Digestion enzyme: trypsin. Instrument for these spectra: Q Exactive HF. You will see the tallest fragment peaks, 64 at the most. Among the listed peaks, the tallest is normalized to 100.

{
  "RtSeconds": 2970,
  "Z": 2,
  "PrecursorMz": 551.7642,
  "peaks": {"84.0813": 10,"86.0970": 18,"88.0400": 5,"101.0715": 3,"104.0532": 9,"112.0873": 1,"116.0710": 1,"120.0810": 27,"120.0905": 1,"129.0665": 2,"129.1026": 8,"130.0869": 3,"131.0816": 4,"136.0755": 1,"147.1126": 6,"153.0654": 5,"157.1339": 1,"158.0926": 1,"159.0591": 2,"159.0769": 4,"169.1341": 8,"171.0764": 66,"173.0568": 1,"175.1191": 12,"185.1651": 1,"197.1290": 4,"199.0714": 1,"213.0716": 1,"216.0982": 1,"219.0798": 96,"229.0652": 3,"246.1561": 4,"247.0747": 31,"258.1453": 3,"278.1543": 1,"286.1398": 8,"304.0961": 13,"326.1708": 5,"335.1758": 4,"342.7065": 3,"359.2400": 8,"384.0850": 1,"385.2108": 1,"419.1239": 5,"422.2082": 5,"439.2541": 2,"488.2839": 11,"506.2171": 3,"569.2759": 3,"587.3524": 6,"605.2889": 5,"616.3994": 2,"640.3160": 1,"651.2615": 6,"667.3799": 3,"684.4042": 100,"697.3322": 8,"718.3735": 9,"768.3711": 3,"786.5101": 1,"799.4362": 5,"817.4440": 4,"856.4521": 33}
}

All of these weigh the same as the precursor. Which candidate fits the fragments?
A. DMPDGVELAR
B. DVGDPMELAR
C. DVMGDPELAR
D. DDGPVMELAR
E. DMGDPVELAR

The answer is DMGDPVELAR, option E. In terms of matched b and y ions, the counts are 7 for A, 4 for B, 4 for C, 4 for D and 12 for E.

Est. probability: 99%
Peak identities: y1 (175.1191) | y2 (246.1561) | y3 (359.2400) | y4 (488.2839) | y5 (587.3524) | y6 (684.4042) | y6++ (342.7065) | y7 (799.4362) | y8 (856.4521) | b2 (247.0747) | b3 (304.0961) | b4 (419.1239) | y1-NH3 (158.0926) | y6-NH3 (667.3799) | b2-H2O (229.0652) | a1 (88.0400) | a2 (219.0798) | internal PV-CO (169.1341) | internal GD (173.0568) | internal PV (197.1290) | internal PVE (326.1708) | internal PVEL (439.2541) | imm L/I (86.0970) | imm M (104.0532) | imm R-NH3 (112.0873)
Probable second peptide in the scan: KYEDDFSAGAFSGMK, 3+, precursor 551.58. Ions: y1 (147.1126) | y2 (278.1543) | y3 (335.1758) | y4 (422.2082) | y5 (569.2759) | y6 (640.3160) | b5 (651.2615) | y7 (697.3322) | y8 (768.3711)